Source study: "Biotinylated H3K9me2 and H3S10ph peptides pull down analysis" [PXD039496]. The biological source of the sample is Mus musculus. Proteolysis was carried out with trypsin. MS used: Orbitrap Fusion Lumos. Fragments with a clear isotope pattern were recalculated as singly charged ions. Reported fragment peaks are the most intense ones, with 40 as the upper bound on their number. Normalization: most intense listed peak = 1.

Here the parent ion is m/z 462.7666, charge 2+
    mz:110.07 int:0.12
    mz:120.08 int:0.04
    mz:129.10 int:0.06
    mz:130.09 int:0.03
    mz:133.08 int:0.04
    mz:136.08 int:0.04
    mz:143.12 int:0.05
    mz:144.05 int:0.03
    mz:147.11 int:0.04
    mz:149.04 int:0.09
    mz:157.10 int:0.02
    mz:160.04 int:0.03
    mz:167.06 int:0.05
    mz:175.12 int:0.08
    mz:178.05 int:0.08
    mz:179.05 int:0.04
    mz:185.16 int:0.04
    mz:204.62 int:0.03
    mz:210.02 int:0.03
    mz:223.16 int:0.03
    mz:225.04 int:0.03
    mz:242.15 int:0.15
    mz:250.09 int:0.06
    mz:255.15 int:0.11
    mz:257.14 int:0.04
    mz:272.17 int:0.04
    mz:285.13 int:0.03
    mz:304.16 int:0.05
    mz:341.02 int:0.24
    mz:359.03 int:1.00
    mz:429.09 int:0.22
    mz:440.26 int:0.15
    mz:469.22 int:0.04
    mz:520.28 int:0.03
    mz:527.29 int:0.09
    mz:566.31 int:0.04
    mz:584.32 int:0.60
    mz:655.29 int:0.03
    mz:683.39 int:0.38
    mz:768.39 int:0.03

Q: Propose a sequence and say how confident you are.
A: AGIVGSPAPR [near certain]

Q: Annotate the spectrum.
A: 584.32 [y6] | 683.39 [y7] | 242.15 [b3] | 440.26 [y4] | 255.15 [y2-NH3] | 527.29 [y5] | 175.12 [y1] | 272.17 [y2] | 566.31 [y6-H2O]